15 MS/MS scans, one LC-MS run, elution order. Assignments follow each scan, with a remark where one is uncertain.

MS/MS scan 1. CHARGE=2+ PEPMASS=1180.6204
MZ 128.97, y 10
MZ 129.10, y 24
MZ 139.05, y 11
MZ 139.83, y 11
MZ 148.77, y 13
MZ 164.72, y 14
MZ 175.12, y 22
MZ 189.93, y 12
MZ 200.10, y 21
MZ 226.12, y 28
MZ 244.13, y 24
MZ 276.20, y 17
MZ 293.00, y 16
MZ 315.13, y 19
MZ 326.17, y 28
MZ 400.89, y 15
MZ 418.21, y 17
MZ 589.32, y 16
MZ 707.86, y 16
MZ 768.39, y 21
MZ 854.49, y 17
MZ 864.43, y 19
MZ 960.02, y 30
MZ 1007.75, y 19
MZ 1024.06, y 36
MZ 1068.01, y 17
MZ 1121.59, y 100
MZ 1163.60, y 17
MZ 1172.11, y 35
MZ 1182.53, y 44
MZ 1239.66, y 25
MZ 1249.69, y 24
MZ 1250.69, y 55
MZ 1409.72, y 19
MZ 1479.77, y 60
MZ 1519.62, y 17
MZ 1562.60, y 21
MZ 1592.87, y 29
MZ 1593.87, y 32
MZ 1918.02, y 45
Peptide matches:
#1 AQDKPEVITEKPAGTETVYKR	highly likely, 90%
Modifications: none; Order not fixed by the main ion series: A1-Q2, P5-V7, T9-E10, P12-K20
Peak identities: 175.12: y1+; 1121.59: y10+; 1249.69: y11+; 1479.77: y13+; 1592.87: y14+; 1918.02: y17+; 200.10: b2+; 315.13: b3+; 768.39: b7+; 1239.66: b11+; 1172.11: parent-NH3++; 226.12: internal-PAG; 244.13: internal-DK; 326.17: internal-PEV; 1593.87: y14+ iso1

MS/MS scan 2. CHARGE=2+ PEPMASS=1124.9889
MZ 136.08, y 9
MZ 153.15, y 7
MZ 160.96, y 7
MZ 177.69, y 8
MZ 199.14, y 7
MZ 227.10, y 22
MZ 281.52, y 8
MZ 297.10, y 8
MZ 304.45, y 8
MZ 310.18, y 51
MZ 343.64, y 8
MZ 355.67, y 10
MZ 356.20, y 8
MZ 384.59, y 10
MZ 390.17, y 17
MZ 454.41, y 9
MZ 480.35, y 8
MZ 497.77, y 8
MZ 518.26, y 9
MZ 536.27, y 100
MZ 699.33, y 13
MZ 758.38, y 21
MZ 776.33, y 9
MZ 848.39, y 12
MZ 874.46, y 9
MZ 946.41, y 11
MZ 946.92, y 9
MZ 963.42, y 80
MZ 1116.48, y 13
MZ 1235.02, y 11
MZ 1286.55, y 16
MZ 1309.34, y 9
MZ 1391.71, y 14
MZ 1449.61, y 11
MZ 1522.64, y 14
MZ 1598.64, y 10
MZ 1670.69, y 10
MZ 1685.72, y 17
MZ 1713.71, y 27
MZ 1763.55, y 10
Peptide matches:
#1 IEDGRYNN(+0.98)GNNSNTYPEYK	highly likely, 90%
Modifications: deamidation on N8; Order not fixed by the main ion series: I1-D3, G4-N7, G9-T14, P16-E17, Y18-K19
Peak identities: 310.18: y2+; 536.27: y4+; 699.33: y5+; 946.41: y16++; 848.39: b7+; 963.42: b8+; 1713.71: b15+; 518.26: y4-H2O+; 1685.72: a15+; 1116.48: parent-NH3++; 227.10: internal-PE; 390.17: internal-YPE; 136.08: Imm-Y

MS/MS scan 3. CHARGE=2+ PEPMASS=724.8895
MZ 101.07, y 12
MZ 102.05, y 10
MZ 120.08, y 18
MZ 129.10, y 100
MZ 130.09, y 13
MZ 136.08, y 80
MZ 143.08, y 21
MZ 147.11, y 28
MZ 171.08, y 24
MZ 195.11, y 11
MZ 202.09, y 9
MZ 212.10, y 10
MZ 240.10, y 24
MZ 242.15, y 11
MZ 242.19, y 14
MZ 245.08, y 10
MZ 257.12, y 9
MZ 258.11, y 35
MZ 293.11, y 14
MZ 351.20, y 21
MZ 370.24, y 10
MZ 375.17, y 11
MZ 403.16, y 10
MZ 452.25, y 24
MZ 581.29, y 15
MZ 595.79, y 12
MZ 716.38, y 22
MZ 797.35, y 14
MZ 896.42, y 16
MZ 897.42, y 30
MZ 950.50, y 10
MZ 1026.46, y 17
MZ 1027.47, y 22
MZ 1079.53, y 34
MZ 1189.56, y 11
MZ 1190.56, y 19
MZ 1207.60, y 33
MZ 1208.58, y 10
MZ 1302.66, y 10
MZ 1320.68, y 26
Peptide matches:
#1 KLQQ(+0.98)QLQETGFK	highly likely, 90%
#2 KLQQQLQ(+0.98)ETGFK	less likely, 5%
The peaks do not settle the modification site.
Modifications: deamidation on Q4; Order not fixed by the main ion series: Q5-Q7, G10-F11
Peak identities, taking the likeliest candidate: 147.11: y1+; 351.20: y3+; 452.25: y4+; 581.29: y5+; 950.50: y8+; 1079.53: y9+; 1207.60: y10+; 1320.68: y11+; 242.19: b2+; 370.24: b3+; 1302.66: b11+; 129.10: y1-H2O+; 130.09: y1-NH3+; 1190.56: y10-NH3+; 595.79: y10-NH3++; 716.38: parent-NH3++; 101.07: Imm-Q; 102.05: Imm-E; 120.08: Imm-F

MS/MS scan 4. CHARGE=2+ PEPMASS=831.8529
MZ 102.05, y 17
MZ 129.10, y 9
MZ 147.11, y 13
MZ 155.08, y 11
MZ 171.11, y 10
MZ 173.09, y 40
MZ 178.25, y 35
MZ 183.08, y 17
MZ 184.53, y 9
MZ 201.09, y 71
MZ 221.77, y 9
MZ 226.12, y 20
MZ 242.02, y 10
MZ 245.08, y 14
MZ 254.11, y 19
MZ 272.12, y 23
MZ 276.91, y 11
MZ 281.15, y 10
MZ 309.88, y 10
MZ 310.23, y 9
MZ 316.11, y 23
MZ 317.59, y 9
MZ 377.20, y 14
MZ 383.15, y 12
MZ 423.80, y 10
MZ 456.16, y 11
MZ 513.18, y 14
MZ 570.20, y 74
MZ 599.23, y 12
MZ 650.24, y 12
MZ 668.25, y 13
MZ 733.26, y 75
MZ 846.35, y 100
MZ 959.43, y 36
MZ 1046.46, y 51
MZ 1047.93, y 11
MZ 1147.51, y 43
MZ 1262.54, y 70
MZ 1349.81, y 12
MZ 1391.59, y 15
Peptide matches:
#1 EAAEDTSILYGGSC(+119.00)K	highly likely, 90%
Modifications: cysteinylation on C14; Order not fixed by the main ion series: E1-A2, S13-C14
Peak identities: 147.11: y1+; 456.16: y3+; 513.18: y4+; 570.20: y5+; 733.26: y6+; 846.35: y7+; 959.43: y8+; 1046.46: y9+; 1147.51: y10+; 1262.54: y11+; 1391.59: y12+; 201.09: b2+; 272.12: b3+; 129.10: y1-H2O+; 183.08: b2-H2O+; 254.11: b3-H2O+; 383.15: b4-H2O+; 599.23: b6-H2O+; 102.05: a1+; 173.09: a2+; 245.08: internal-ED; 316.11: internal-AED

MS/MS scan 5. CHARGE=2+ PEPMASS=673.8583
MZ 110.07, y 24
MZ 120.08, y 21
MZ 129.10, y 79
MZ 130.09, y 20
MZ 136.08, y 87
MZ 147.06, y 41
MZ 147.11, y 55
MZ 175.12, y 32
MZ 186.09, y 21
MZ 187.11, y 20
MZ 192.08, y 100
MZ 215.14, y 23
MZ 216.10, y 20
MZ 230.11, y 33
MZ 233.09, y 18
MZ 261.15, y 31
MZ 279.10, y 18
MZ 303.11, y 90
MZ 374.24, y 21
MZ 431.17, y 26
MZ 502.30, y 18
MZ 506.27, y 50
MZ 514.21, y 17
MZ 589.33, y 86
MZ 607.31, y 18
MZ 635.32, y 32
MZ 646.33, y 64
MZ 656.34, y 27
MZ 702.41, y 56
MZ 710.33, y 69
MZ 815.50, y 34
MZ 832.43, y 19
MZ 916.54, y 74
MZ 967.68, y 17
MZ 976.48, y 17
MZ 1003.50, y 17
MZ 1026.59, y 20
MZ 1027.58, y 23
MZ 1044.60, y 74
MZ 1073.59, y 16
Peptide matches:
#1 (+43.01)-MQQTLISQLNK	highly likely, 85%
Modifications: carbamylation on the N-terminus; Order not fixed by the main ion series: M1-Q2
Peak identities: 147.11: y1+; 261.15: y2+; 374.24: y3+; 502.30: y4+; 589.33: y5+; 702.41: y6+; 815.50: y7+; 916.54: y8+; 1044.60: y9+; 303.11: b2+; 431.17: b3+; 129.10: y1-H2O+; 130.09: y1-NH3+; 1026.59: y9-H2O+; 1027.58: y9-NH3+; 514.21: b4-H2O+; 147.06: a1+; 215.14: internal-TL; 216.10: internal-SQ; 230.11: internal-QT

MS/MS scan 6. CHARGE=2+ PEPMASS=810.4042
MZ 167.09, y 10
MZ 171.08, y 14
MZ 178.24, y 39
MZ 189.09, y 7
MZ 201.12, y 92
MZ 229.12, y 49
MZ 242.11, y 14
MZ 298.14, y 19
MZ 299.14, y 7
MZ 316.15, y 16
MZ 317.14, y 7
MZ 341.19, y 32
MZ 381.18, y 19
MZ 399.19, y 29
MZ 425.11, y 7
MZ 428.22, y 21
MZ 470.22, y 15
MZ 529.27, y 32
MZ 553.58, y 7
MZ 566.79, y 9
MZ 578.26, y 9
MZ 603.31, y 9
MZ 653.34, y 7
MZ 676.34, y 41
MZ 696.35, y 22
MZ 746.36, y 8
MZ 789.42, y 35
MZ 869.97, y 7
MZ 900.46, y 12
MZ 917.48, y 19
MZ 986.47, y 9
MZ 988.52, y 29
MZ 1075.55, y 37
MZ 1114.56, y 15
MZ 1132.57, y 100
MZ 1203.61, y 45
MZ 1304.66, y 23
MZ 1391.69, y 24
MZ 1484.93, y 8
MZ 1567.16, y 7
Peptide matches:
#1 DLSTAGSAQLFTSH(+57.02)K	more likely than not, 70%
Peak identities: 341.19: y2+; 428.22: y3+; 529.27: y4+; 676.34: y5+; 789.42: y6+; 917.48: y7+; 988.52: y8+; 1075.55: y9+; 1132.57: y10+; 566.79: y10++; 1203.61: y11+; 1304.66: y12+; 1391.69: y13+; 696.35: y13++; 229.12: b2+; 316.15: b3+; 900.46: y7-NH3+; 1114.56: y10-H2O+; 298.14: b3-H2O+; 399.19: b4-H2O+; 470.22: b5-H2O+; 201.12: a2+; 171.08: internal-ST-H2O; 189.09: internal-ST; 317.14: internal-STAG

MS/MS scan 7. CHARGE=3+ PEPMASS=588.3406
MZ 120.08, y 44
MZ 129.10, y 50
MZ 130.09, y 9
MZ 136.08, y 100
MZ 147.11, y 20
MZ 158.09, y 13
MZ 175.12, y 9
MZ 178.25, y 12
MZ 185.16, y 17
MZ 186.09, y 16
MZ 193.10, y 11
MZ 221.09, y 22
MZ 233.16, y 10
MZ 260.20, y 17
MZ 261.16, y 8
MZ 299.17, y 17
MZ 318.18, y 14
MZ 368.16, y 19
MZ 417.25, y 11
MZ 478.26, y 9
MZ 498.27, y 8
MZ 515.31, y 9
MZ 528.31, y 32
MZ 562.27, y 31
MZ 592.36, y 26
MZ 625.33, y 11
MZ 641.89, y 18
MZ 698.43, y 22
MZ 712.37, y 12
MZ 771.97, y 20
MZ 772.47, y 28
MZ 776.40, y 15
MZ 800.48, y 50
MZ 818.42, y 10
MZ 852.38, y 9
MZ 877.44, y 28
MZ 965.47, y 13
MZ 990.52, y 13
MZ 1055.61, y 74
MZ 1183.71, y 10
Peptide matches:
#1 YGFIVKPE(+14.02)ANKLEIK	about even, 40%
#2 YGFIVKPEANKLE(+14.02)IK	about even, 40%
The peaks do not settle the modification site.
Peak identities, taking the likeliest candidate: 147.11: y1+; 260.20: y2+; 1055.61: y9+; 528.31: y9++; 1183.71: y10+; 592.36: y10++; 641.89: y11++; 698.43: y12++; 771.97: y13++; 800.48: y14++; 221.09: b2+; 368.16: b3+; 129.10: y1-H2O+; 130.09: y1-NH3+; 193.10: a2+; 158.09: internal-AN-CO; 186.09: internal-AN; 233.16: internal-FI-CO; 261.16: internal-FI; 318.18: internal-GFI; 417.25: internal-GFIV; 120.08: Imm-F; 136.08: Imm-Y; 772.47: y13++ iso1

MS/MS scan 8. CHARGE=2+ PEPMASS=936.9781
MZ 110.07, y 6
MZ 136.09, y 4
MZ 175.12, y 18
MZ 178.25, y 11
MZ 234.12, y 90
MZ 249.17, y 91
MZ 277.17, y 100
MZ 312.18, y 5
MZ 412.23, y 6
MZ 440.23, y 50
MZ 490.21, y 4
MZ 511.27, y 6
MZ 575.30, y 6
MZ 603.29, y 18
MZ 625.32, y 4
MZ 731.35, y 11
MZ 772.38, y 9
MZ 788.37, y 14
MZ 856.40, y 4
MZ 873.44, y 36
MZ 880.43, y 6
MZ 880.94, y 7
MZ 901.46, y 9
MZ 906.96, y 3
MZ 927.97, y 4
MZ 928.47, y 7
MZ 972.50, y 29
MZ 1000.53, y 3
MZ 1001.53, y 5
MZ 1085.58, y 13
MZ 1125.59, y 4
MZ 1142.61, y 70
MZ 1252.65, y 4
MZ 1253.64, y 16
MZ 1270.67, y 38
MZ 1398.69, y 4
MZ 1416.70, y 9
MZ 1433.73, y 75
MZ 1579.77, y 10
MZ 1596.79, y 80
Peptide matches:
#1 (+26.02)-LHYYQGLVTFNAGAHR	highly likely, 90%
Modifications: an acetaldehyde adduct on the N-terminus; Order not fixed by the main ion series: L1-H2, G13-A14
Peak identities: 175.12: y1+; 312.18: y2+; 511.27: y5+; 625.32: y6+; 772.38: y7+; 873.44: y8+; 972.50: y9+; 1085.58: y10+; 1142.61: y11+; 1270.67: y12+; 1596.79: y14+; 277.17: b2+; 440.23: b3+; 603.29: b4+; 731.35: b5+; 788.37: b6+; 901.46: b7+; 1000.53: b8+; 1433.73: b12+; 856.40: y8-NH3+; 1125.59: y11-NH3+; 1252.65: y12-H2O+; 1253.64: y12-NH3+; 1579.77: y14-NH3+; 1416.70: b12-NH3+; 249.17: a2+; 412.23: a3+; 575.30: a4+; 927.97: parent-H2O++; 928.47: parent-NH3++; 110.07: Imm-H

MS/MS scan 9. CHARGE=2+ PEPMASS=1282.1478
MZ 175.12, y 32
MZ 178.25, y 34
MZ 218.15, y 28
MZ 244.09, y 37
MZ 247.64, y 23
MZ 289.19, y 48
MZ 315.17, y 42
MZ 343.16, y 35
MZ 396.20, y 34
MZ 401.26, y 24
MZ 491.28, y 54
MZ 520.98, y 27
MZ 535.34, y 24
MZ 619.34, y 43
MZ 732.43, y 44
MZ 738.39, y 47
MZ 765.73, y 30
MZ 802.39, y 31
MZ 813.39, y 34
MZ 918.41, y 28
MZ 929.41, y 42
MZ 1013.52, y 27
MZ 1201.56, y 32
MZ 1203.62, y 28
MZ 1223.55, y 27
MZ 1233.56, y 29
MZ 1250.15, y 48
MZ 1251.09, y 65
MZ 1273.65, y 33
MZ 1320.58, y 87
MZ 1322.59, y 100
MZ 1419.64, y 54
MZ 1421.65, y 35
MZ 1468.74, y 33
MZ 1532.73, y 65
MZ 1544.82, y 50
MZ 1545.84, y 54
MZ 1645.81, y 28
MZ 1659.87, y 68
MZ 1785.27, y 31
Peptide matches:
#1 GADVLM(+15.99)TSLN(+0.98)NKVNELDIQTTAAK	highly likely, 85%
Modifications: oxidation on M6 and deamidation on N10; Order not fixed by the main ion series: G1-D3, L5-L9, N11-V13, N14-E15, L16-D17, A23-K24
Peak identities: 218.15: y2+; 289.19: y3+; 491.28: y5+; 619.34: y6+; 732.43: y7+; 1203.62: y11+; 1544.82: y14+; 1659.87: y15+; 244.09: b3+; 343.16: b4+; 802.39: b15++; 315.17: a4+; 1250.15: parent-CH4SO++; 1273.65: parent-NH3++; 1545.84: y14+ iso1

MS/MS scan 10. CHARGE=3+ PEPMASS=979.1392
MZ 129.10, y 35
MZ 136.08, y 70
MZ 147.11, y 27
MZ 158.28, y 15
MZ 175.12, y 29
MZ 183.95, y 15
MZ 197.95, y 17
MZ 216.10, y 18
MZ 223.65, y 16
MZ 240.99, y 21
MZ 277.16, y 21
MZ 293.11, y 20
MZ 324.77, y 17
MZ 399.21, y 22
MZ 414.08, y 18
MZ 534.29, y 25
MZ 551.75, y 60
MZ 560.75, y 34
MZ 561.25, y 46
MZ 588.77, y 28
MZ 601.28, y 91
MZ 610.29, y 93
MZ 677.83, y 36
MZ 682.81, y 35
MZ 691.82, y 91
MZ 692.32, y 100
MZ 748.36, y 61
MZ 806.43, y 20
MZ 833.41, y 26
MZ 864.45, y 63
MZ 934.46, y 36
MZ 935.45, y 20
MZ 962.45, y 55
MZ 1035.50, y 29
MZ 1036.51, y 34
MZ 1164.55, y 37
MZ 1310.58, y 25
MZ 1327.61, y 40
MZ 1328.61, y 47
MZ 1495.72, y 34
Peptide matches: no peptide assigned

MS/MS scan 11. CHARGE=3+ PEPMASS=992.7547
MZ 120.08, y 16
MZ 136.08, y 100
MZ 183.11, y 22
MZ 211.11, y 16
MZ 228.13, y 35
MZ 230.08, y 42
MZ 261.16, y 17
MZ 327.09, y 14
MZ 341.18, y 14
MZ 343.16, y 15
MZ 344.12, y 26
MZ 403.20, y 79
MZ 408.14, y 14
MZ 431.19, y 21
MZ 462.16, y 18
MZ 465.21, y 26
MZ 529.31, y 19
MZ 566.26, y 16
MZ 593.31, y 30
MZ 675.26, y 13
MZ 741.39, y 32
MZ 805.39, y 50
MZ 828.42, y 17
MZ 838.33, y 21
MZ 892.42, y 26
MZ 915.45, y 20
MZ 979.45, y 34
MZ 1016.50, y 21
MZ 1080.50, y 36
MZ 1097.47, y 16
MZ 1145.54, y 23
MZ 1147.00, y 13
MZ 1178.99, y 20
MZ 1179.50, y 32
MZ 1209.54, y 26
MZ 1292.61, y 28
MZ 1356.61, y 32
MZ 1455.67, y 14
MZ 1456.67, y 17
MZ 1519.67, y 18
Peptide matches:
#1 INDGGYYD(-18.01)GLYDEYFETSSPDKGM(+15.99)NK	less likely, 35%
#2 INDGGYYDGLYD(-18.01)EYFETSSPDKGM(+15.99)NK	less likely, 35%
#3 INDGGYYDGLYDE(-18.01)YFETSSPDKGM(+15.99)NK	less likely, 15%
The peaks do not settle the modification site.
Peak identities, taking the likeliest candidate: 261.16: y2+; 465.21: y4+; 593.31: y5+; 805.39: y7+; 403.20: y7++; 892.42: y8+; 979.45: y9+; 1080.50: y10+; 1209.54: y11+; 1356.61: y12+; 1519.67: y13+; 1097.47: y19++; 1178.99: y20++; 228.13: b2+; 343.16: b3+; 529.31: y5-CH4SO+; 741.39: y7-CH4SO+; 828.42: y8-CH4SO+; 915.45: y9-CH4SO+; 1016.50: y10-CH4SO+; 1145.54: y11-CH4SO+; 1292.61: y12-CH4SO+; 1455.67: y13-CH4SO+; 1147.00: y20-CH4SO++; 211.11: b2-NH3+; 230.08: internal-ND; 341.18: internal-PDK; 344.12: internal-NDGG; 408.14: internal-YDE; 431.19: internal-YD(-18.01)GL; 120.08: Imm-F; 136.08: Imm-Y; 1179.50: y20++ iso1; 1456.67: y13-CH4SO+ iso1

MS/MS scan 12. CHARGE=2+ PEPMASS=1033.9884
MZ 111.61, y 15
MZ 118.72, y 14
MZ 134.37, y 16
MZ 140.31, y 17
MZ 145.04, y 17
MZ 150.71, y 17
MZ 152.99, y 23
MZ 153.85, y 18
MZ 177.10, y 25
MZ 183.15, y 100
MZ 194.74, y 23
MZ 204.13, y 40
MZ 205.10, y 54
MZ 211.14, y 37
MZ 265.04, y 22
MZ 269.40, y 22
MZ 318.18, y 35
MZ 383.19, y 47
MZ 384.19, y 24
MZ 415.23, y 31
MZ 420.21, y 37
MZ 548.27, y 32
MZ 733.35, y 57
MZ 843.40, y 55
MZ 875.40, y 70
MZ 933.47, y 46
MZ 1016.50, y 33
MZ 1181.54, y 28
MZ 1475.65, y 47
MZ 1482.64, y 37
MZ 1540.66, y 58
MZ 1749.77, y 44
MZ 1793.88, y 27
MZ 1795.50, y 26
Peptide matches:
#1 GFLPIGDGETM(+15.99)SLNAQTN(+0.98)GK	almost certain, 99%
Modifications: oxidation on M11 and deamidation on N18; Order not fixed by the main ion series: G1-F2, I5-G6, D7-E9, T10-M11, S12-L13, N14-A15, T17-N18, G19-K20
Peak identities: 204.13: y2+; 420.21: y4+; 548.27: y5+; 733.35: y7+; 933.47: y9+; 1181.54: y11+; 1482.64: y14+; 1749.77: y17+; 875.40: y17++; 205.10: b2+; 318.18: b3+; 415.23: b4+; 1016.50: y10-CH4SO+; 843.40: y17-CH4SO++; 177.10: a2+; 183.15: internal-LP-CO; 211.14: internal-LP; 383.19: internal-PIGD

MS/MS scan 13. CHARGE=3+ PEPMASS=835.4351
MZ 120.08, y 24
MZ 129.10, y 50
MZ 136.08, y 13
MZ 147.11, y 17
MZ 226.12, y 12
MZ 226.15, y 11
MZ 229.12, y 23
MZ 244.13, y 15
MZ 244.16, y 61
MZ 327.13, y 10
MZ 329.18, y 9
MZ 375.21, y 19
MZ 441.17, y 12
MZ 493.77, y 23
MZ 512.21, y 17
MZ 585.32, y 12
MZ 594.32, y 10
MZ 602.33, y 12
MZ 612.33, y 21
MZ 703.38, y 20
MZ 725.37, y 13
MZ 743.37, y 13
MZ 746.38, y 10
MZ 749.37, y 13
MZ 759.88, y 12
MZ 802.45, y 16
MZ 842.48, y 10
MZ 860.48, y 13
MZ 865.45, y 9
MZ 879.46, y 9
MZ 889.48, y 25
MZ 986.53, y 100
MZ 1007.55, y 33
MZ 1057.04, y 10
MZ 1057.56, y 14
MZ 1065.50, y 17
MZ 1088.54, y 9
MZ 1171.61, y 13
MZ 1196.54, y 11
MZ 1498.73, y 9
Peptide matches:
#1 KDLIDKFFPNN(+0.98)NAPSVTGAVMPK	about even, 45%
#2 KDLIDKFFPN(+0.98)NNAPSVTGAVMPK	less likely, 35%
#3 KDLIDKFFPNNN(+0.98)APSVTGAVMPK	less likely, 10%
The peaks do not settle the modification site.
Peak identities, taking the likeliest candidate: 147.11: y1+; 244.16: y2+; 375.21: y3+; 602.33: y6+; 703.38: y7+; 802.45: y8+; 889.48: y9+; 986.53: y10+; 493.77: y10++; 1057.56: y11+; 1171.61: y12+; 749.37: y15++; 244.13: b2+; 585.32: b5+; 860.48: b7+; 1007.55: b8+; 759.88: b13++; 129.10: y1-H2O+; 226.15: y2-H2O+; 226.12: b2-H2O+; 842.48: b7-H2O+; 1057.04: b20-NH3++; 229.12: internal-DL; 327.13: internal-PNN(+0.98); 329.18: internal-VTGA; 441.17: internal-PNN(+0.98)N; 512.21: internal-PNN(+0.98)NA; 120.08: Imm-F

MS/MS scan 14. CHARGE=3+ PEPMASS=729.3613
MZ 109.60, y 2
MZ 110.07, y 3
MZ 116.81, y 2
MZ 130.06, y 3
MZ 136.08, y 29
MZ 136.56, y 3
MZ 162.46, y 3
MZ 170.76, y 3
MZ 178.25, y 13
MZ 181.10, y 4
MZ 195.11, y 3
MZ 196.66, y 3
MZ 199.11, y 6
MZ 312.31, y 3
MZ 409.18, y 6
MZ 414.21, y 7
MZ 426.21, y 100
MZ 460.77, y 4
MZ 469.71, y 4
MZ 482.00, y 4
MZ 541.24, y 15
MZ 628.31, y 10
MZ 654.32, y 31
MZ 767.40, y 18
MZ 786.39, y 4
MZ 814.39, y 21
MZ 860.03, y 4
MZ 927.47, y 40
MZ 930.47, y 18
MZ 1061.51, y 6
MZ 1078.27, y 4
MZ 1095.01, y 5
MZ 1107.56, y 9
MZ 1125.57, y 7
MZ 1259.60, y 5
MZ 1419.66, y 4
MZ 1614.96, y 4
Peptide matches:
#1 LYHVDWIPTMYLIDPN(-17.03)GR	more likely than not, 70%
Peak identities: 426.21: y4+; 541.24: y5+; 654.32: y6+; 767.40: y7+; 930.47: y8+; 1061.51: y9+; 1259.60: y11+; 414.21: b3+; 628.31: b5+; 814.39: b6+; 927.47: b7+; 1125.57: b9+; 1419.66: b11+; 409.18: y4-NH3+; 1107.56: b9-H2O+; 786.39: a6+; 181.10: internal-PT-H2O; 199.11: internal-PT; 110.07: Imm-H; 136.08: Imm-Y

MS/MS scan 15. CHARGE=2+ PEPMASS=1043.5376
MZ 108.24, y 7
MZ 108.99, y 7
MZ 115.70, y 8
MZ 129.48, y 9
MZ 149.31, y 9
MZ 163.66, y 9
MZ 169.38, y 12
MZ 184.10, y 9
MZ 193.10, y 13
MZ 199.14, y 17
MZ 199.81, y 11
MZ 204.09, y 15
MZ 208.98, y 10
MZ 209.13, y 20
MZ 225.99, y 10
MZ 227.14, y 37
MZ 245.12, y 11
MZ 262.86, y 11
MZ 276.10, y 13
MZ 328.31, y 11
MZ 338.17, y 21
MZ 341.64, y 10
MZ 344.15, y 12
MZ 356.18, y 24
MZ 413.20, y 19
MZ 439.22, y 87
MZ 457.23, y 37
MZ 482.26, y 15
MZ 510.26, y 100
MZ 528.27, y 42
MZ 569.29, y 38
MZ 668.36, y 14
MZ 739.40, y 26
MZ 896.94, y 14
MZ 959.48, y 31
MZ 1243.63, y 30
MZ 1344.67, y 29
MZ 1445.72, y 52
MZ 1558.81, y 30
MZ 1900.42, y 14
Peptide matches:
#1 (+26.02)-ISETALTTGNIGYAVSSFTK	highly likely, 90%
Modifications: an acetaldehyde adduct on the N-terminus; Order not fixed by the main ion series: I1-S2, G9-I11, G12-Y13, S17-K20
Peak identities: 482.26: y4+; 569.29: y5+; 668.36: y6+; 739.40: y7+; 959.48: y9+; 1243.63: y12+; 1344.67: y13+; 1445.72: y14+; 1558.81: y15+; 227.14: b2+; 356.18: b3+; 457.23: b4+; 528.27: b5+; 209.13: b2-H2O+; 338.17: b3-H2O+; 439.22: b4-H2O+; 510.26: b5-H2O+; 199.14: a2+

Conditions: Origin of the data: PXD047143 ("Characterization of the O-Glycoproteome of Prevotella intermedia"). Sample from Prevotella intermedia ATCC 25611 = DSM 20706. Recorded for this sample: strain: ATCC 25611. The digesting enzyme was trypsin. Acquisition was done on Orbitrap Fusion Lumos.